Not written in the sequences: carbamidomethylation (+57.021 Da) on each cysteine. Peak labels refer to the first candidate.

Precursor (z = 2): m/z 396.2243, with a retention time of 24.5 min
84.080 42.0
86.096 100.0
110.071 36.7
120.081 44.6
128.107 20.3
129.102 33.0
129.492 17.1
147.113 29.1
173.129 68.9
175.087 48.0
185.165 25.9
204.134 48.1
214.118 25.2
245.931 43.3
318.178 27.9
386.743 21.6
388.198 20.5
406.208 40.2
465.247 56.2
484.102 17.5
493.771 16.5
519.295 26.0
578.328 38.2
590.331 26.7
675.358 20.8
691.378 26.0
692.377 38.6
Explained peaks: 84.08 is imm(K-NH3), 86.10 is imm(L/I), 120.08 is imm(F), 129.10 is y1-H2O, 147.11 is y1, 204.13 is y2, 214.12 is b2, 318.18 is y3, 465.25 is y4, 578.33 is y5, 675.36 is y6-NH3, 692.38 is y6
Plausible peptides:
1. VNIFNGK [0.99]
Molecular formula: C36H58N10O10
Calculated monoisotopic mass: 790.4337 Da
Mass error: +0.4 ppm
Explained intensity: 53%
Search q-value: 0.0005
Order not fixed by the main ion series: none

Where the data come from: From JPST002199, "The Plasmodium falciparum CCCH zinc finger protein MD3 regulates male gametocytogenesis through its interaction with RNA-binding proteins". Experimental condition: organism: Plasmodium falciparum. Enzyme used for proteolysis: trypsin. Fragmentation was carried out by HCD.